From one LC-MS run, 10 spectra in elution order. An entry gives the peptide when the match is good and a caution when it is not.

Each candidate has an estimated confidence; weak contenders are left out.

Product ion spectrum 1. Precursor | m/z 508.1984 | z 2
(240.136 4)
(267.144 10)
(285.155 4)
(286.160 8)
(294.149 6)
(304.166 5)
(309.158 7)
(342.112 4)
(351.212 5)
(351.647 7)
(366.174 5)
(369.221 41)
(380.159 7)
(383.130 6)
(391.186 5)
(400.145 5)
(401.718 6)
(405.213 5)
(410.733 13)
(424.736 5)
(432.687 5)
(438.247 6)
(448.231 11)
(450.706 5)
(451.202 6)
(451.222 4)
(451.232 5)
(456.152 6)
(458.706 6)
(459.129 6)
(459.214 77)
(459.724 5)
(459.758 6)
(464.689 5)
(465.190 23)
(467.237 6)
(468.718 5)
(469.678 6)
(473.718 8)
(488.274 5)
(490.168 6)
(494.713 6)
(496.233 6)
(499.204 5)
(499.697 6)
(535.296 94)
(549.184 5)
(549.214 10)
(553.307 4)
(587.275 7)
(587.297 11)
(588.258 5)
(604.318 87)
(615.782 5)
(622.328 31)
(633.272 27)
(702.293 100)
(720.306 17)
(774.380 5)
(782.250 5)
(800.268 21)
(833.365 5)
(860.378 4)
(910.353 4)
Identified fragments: 369.221 [y3]; 633.272 [y5]; 800.268 [y6]; 464.689 [y7++]; 383.130 [b3]; 351.212 [y3-H2O]; 438.247 [y4-H3PO4]; 535.296 [y5-H3PO4]; 702.293 [y6-H3PO4]; 351.647 [y6-H3PO4++]; 910.353 [y7-H2O]; 285.155 [b3-H3PO4]; 459.214 [prec-H3PO4++]
Possible identities:
1) SKS(+79.97)PS(+79.97)PPR [55%]
2) S(+79.97)KSPS(+79.97)PPR [40%]
The peaks do not settle the modification site.
Precursor neutral mass: 1014.382 Da

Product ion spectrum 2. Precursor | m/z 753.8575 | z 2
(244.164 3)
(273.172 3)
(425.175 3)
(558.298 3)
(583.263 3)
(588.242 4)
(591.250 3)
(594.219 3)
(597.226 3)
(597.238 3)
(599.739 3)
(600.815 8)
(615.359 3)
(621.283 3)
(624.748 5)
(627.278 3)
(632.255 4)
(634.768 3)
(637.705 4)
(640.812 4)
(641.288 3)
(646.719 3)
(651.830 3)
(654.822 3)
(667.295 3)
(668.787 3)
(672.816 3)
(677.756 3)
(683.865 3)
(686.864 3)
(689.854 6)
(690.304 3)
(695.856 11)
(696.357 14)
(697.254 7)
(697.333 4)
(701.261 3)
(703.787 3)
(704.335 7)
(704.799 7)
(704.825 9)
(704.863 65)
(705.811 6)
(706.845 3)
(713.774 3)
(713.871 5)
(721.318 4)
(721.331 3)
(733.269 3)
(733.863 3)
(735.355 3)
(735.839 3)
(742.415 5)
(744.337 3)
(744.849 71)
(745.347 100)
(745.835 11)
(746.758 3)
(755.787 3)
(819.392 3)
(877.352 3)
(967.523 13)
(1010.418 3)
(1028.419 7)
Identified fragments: 742.415 [y7]; 967.523 [y9]; 704.863 [prec-H3PO4++]; 744.849 [prec-H2O++]; 745.347 [prec-NH3++]
Possible identities:
1) ESRS(+79.97)PQQSAALPR [55%]
2) ES(+79.97)RSPQQSAALPR [5%]
The peaks do not settle the modification site.
Precursor neutral mass: 1505.700 Da

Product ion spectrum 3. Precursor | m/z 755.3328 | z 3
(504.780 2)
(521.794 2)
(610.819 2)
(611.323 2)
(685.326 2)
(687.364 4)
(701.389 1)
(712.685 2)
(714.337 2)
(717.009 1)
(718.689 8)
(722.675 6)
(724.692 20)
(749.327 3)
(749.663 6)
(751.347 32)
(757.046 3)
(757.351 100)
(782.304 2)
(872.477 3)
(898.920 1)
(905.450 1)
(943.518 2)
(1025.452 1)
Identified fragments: 701.389 [y6]; 504.780 [y9++]; 610.819 [y11++]; 782.304 [b14++]; 685.326 [y12-H2O++]; 722.675 [prec-H3PO4+++]; 749.327 [prec-H2O+++]; 749.663 [prec-NH3+++]; 611.323 [y11++ isotope]
Possible identities:
1) TNSSDSERS(+79.97)PDLGHSTQIPR [25%]
2) TNSS(+79.97)DSERSPDLGHSTQIPR [10%]
3) TNS(+79.97)SDSERSPDLGHSTQIPR [10%]
4) TNSSDS(+79.97)ERSPDLGHSTQIPR [5%]
The peaks do not settle the modification site.
Precursor neutral mass: 2262.977 Da

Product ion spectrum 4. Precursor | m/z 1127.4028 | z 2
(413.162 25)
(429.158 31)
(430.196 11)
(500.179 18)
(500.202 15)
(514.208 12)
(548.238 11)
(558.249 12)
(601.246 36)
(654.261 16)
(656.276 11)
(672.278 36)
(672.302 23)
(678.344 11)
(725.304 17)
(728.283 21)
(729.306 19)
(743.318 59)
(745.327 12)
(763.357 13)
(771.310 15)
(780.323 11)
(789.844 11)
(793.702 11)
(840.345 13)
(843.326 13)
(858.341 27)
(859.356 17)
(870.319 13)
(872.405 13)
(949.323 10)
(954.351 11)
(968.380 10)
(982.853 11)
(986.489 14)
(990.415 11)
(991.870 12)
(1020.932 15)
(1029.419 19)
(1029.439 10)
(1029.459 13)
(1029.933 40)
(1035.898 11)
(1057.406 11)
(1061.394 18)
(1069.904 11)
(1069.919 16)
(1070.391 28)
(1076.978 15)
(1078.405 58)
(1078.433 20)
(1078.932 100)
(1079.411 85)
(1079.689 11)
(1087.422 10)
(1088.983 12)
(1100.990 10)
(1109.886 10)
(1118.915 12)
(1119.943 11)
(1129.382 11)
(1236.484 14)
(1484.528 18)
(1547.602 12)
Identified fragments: 500.179 [y4]; 728.283 [y6]; 843.326 [y7]; 429.158 [b4]; 500.202 [b5]; 601.246 [b6]; 672.278 [b7]; 743.318 [b8]; 858.341 [b9]; 745.327 [y7-H3PO4]; 954.351 [y8-H2O]; 1484.528 [y13-H3PO4]; 654.261 [b7-H2O]; 725.304 [b8-H2O]; 840.345 [b9-H2O]; 968.380 [b10-H2O]; 1078.405 [prec-H3PO4++]; 1118.915 [prec-NH3++]; 413.162 [PDEA internal]; 514.208 [PDEAT internal]
Possible identities:
1) SPDEATAADQES(+79.97)EDDLS(+79.97)ASR [45%]
2) SPDEATAADQES(+79.97)EDDLSAS(+79.97)R [45%]
The peaks do not settle the modification site.
Precursor neutral mass: 2252.791 Da

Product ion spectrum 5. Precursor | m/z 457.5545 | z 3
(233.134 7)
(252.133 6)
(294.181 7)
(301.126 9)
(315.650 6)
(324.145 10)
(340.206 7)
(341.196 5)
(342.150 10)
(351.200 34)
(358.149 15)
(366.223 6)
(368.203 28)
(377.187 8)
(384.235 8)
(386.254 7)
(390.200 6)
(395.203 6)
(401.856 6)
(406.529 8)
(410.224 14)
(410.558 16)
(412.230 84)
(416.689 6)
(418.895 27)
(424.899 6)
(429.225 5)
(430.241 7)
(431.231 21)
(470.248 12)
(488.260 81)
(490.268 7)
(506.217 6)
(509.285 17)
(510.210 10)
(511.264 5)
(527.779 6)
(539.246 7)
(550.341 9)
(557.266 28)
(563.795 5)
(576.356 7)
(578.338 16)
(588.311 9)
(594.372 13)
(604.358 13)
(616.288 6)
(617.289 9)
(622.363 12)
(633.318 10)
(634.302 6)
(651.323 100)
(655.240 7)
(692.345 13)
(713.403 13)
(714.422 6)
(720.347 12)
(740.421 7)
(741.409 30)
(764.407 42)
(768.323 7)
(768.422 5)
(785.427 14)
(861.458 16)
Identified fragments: 294.181 [y2]; 351.200 [y3]; 488.260 [y4]; 651.323 [y5]; 764.407 [y6]; 861.458 [y7]; 431.231 [y7++]; 510.210 [b4]; 720.347 [b6]; 539.246 [b9++]; 470.248 [y4-H2O]; 634.302 [y5-NH3]; 412.230 [b4-H3PO4]; 509.285 [b5-H3PO4]; 622.363 [b6-H3PO4]; 785.427 [b7-H3PO4]; 563.795 [b10-H3PO4++]; 692.345 [a6]; 424.899 [prec-H3PO4+++]; 301.126 [YH internal]; 358.149 [YHG internal]; 511.264 [PLYH internal]
Possible identities:
1) RAT(+79.97)TPLYHGFK [55%]
2) RATT(+79.97)PLYHGFK [40%]
The peaks do not settle the modification site.
Precursor neutral mass: 1369.642 Da

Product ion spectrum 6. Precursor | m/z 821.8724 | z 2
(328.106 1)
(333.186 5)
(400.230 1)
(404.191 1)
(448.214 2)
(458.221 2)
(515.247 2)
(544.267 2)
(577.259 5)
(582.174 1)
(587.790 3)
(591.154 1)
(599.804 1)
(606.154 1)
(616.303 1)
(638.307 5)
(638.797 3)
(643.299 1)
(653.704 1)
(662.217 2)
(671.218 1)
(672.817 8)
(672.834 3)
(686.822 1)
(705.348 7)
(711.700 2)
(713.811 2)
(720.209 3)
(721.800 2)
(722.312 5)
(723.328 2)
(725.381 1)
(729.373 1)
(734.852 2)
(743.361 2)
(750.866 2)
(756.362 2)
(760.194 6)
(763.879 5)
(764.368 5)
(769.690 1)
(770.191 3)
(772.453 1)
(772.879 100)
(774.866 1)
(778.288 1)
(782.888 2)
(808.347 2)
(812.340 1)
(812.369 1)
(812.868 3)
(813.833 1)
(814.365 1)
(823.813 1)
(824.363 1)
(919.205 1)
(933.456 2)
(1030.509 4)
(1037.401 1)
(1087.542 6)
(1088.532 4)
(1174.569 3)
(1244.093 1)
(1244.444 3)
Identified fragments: 333.186 [y3]; 448.214 [y4]; 577.259 [y5]; 705.348 [y6]; 933.456 [y8]; 1030.509 [y9]; 1087.542 [y10]; 544.267 [y10++]; 1174.569 [y11]; 587.790 [y11++]; 638.307 [y12++]; 721.800 [y13++]; 672.817 [y13-H3PO4++]; 729.373 [y14-H3PO4++]; 458.221 [b5-H3PO4]; 515.247 [b6-H3PO4]; 725.381 [b8-H3PO4]; 772.879 [prec-H3PO4++]; 812.868 [prec-H2O++]
Possible identities:
1) SIS(+79.97)TSGPLDKEDTGR [95%]
Elemental formula: C63H108N19O30P; Precursor mass error: +3.4 ppm; Precursor neutral mass: 1641.730 Da

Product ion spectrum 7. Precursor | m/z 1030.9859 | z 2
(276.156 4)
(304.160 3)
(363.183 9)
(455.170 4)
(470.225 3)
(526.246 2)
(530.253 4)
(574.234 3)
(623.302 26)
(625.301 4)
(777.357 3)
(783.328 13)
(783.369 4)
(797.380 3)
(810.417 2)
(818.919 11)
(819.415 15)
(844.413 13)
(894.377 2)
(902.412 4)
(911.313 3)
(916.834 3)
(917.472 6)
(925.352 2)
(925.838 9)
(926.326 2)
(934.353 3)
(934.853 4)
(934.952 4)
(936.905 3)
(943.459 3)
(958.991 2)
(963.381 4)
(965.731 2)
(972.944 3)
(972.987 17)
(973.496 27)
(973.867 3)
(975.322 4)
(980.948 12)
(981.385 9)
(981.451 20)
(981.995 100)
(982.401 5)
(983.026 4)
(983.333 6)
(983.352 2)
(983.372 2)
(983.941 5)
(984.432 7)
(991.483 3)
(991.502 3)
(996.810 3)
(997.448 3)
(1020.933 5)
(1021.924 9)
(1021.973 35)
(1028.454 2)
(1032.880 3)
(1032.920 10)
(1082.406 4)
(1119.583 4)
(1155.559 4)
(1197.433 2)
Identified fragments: 304.160 [y2]; 530.253 [y4]; 844.413 [y7]; 1155.559 [y10]; 818.919 [y14++]; 902.412 [y15++]; 777.357 [b6]; 917.472 [y16-H3PO4++]; 1119.583 [b10-H3PO4]; 981.995 [prec-H3PO4++]; 1021.973 [prec-H2O++]; 819.415 [y14++ isotope]
Possible identities:
1) EKS(+79.97)PVREPVDNLSPEER [99%]
Elemental formula: C83H138N25O34P; Precursor mass error: -0.2 ppm; Precursor neutral mass: 2059.957 Da

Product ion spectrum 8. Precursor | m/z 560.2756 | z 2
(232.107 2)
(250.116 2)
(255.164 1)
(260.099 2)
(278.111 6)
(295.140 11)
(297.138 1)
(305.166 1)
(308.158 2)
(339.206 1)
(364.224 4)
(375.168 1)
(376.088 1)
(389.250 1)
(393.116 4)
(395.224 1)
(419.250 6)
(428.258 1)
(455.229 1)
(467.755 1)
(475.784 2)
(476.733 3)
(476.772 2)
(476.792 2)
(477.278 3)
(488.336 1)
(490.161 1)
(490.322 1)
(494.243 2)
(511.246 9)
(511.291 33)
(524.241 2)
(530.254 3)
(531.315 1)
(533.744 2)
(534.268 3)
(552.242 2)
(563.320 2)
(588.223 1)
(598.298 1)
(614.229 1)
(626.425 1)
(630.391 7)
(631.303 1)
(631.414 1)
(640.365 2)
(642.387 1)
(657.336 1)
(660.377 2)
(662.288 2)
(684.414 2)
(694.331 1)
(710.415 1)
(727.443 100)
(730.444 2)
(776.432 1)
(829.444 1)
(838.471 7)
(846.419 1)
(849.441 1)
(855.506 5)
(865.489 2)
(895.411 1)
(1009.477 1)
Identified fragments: 389.250 [y3]; 630.391 [y6]; 727.443 [y7]; 364.224 [y7++]; 855.506 [y8]; 428.258 [y8++]; 393.116 [b3]; 490.161 [b4]; 710.415 [y7-NH3]; 838.471 [y8-NH3]; 419.250 [y8-H2O++]; 295.140 [b3-H3PO4]; 376.088 [b3-NH3]; 534.268 [b6-H3PO4]; 614.229 [b6-H2O]; 511.291 [prec-H3PO4++]
Possible identities:
1) S(+79.97)PQPAAVLTR [99%]
Elemental formula: C45H79N14O17P; Precursor mass error: -10.6 ppm; Precursor neutral mass: 1118.537 Da

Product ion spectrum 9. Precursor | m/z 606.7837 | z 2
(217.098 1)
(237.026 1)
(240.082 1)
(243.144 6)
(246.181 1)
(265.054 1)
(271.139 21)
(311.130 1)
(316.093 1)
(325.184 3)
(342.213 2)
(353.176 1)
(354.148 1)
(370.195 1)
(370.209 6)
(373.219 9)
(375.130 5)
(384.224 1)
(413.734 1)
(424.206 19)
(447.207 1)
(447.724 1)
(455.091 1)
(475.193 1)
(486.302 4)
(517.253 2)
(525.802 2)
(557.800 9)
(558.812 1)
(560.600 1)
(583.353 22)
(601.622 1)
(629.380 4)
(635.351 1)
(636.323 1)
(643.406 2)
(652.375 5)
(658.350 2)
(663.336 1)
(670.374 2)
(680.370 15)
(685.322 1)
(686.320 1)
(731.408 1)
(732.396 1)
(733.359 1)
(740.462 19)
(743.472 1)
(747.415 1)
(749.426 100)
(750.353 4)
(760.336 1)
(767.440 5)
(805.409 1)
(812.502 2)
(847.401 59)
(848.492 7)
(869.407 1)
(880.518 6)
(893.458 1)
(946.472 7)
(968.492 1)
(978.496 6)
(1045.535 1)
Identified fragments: 246.181 [y2]; 643.406 [y6]; 740.462 [y7]; 978.496 [y9]; 880.518 [y9-H3PO4]; 375.130 [b4-H3PO4]; 455.091 [b4-H2O]; 869.407 [b9-H3PO4]; 968.492 [b10-H3PO4]; 557.800 [prec-H3PO4++]
Possible identities:
1) SM(+15.99)S(+79.97)APGNLLVK [85%]
Elemental formula: C48H86N13O19PS; Precursor mass error: -7.6 ppm; Precursor neutral mass: 1211.553 Da

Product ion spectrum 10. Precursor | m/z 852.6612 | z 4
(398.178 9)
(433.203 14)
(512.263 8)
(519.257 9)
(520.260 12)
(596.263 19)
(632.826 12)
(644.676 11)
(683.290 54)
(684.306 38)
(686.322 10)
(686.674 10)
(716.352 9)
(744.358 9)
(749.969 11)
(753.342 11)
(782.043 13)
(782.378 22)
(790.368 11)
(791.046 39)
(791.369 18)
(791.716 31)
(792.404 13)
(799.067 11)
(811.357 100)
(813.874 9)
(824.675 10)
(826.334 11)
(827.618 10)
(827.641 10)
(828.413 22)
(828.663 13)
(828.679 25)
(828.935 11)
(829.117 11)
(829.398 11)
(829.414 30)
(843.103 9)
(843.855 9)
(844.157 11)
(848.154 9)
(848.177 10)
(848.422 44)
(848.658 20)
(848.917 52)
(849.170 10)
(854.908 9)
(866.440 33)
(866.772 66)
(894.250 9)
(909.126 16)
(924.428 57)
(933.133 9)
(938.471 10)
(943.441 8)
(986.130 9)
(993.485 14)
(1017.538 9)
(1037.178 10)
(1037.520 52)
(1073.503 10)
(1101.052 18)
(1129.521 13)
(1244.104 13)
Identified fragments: 433.203 [y3]; 596.263 [y4]; 683.290 [y5]; 811.357 [y6]; 924.428 [y7]; 1037.520 [y8]; 519.257 [y8++]; 632.826 [y10++]; 782.043 [y21+++]; 686.322 [b19+++]; 1129.521 [b21++]; 753.342 [b21+++]; 791.046 [b22+++]; 866.440 [b24+++]; 909.126 [b25+++]; 512.263 [b10-H3PO4++]; 848.177 [prec-H2O++++]; 848.422 [prec-NH3++++]; 782.378 [y21+++ isotope]; 866.772 [b24+++ isotope]
Possible identities:
1) T(+79.97)PTHQPPKPGSPGRPAC(+57.02)PLSNLLLQSYEER [70%]
2) TPTHQPPKPGS(+79.97)PGRPAC(+57.02)PLSNLLLQSYEER [15%]
3) TPT(+79.97)HQPPKPGSPGRPAC(+57.02)PLSNLLLQSYEER [5%]
The peaks do not settle the modification site.
Precursor neutral mass: 3406.616 Da

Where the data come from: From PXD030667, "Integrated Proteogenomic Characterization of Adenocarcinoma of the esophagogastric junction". organism=Homo sapiens. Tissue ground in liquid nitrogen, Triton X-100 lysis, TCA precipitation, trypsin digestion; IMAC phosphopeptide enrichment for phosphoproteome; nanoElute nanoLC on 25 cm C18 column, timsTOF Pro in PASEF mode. Proteins were digested with trypsin.